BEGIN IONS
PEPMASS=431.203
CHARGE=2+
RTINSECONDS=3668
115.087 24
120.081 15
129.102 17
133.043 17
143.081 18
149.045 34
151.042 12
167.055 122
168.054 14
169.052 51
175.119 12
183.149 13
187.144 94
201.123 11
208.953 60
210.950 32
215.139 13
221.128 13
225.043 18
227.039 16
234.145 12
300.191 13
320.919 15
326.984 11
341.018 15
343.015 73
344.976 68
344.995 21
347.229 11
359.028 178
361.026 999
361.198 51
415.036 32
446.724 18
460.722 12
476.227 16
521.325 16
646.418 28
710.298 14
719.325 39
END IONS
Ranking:
1. AAGWDWR (probable, 90%)
Molecular formula: C40H52N12O10
Monoisotopic mass: 860.3929 Da
Intensity explained: 7%
Bonds covered: 4 of 6
Protein's organism: Phaffia rhodozyma
Stretches of unproven order: G3-W4
Annotated peaks:
* 115.09 = a_2
* 143.08 = b_2
* 175.12 = y_1
* 361.20 = y_2
* 476.23 = y_3
* 719.33 = y_5

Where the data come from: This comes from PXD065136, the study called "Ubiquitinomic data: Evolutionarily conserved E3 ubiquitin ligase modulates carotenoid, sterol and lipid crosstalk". The sample was sourced from Phaffia rhodozyma. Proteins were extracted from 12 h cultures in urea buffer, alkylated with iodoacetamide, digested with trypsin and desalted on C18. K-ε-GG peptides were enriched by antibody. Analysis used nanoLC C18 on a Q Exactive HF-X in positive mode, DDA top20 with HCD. Sample conditions: strain: CBS 6938; genotype: wild type; material: cells; time: 12 h culture; extract: K-ε-GG ubiquitin remnant peptide enrichment. Protein digestion was performed with trypsin. Peptides were fragmented with HCD and the spectra were recorded on Q Exactive HF-X.